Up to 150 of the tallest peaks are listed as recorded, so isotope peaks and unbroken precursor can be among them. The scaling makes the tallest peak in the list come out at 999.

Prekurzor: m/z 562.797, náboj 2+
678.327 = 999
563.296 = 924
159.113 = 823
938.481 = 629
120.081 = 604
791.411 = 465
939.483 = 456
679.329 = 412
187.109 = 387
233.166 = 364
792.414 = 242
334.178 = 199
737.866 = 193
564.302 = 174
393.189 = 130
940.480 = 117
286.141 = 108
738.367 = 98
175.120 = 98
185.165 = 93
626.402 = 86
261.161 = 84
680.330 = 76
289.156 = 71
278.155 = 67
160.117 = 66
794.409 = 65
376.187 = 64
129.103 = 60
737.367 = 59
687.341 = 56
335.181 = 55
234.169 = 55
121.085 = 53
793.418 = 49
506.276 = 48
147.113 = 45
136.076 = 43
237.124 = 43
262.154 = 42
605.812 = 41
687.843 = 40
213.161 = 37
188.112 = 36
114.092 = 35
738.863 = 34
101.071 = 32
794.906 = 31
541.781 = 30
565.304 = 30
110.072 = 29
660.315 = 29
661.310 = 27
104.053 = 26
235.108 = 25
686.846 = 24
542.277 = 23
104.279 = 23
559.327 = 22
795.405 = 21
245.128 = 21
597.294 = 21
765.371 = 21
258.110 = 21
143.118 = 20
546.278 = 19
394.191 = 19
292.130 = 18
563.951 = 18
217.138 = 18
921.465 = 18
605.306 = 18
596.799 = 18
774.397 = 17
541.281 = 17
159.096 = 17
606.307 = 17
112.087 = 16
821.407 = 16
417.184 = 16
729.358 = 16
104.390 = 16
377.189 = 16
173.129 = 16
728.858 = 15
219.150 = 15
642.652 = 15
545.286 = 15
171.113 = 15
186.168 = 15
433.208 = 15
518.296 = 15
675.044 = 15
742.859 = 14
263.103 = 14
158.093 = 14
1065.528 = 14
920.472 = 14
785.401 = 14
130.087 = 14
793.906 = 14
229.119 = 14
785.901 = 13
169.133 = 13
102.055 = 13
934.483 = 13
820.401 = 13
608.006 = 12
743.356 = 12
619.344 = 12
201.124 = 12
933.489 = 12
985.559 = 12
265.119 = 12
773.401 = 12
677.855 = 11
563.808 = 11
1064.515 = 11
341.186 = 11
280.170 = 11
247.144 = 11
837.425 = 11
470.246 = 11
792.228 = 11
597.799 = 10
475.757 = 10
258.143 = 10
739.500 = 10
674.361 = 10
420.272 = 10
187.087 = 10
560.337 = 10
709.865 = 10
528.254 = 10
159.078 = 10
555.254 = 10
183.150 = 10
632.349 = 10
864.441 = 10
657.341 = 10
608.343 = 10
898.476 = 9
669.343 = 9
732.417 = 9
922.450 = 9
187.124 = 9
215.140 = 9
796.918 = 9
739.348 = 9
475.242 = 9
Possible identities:
1) SVFIDGLMSR, secure
Modified residues: none; Elemental formula: C49H81N13O15S; Share of listed intensity explained: 66%; Cleavages seen: 7 of 9; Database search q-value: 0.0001; Observed mass: 1123.579 Da
Assigned peaks:
104.053 imm M
112.087 imm R-NH3
120.081 imm F
121.085 imm F 13C
143.118 internal GL-CO
158.093 y1-NH3
159.113 a2
160.117 a2 13C
171.113 internal GL
175.120 y1
187.109 b2
188.112 b2 13C
201.124 internal ID-CO
219.150 internal VF-CO
229.119 internal ID
233.166 internal FI-CO
234.169 internal FI-CO 13C
245.128 y2-NH3
247.144 internal VF
261.161 internal FI
262.154 y2
286.141 internal IDG
334.178 b3
335.181 b3 13C
376.187 internal FID
377.189 internal FID 13C
393.189 y3
394.191 y3 13C
417.184 internal DGLM
433.208 internal FIDG
506.276 y4
545.286 y5-H2O
546.278 y5-NH3
660.315 y6-H2O
678.327 y6
679.329 y6 13C
680.330 y6 13C2
773.401 y7-H2O
791.411 y7
792.414 y7 13C
793.418 y7 13C2
920.472 y8-H2O
938.481 y8
939.483 y8 13C
940.480 y8 13C2

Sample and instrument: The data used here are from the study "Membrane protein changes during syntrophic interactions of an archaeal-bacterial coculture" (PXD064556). The study covers Nitratidesulfovibrio vulgaris str. Hildenborough and Methanococcus maripaludis S2. The protease here was trypsin. Recorded with HCD fragmentation (instrument: Orbitrap Exploris 480).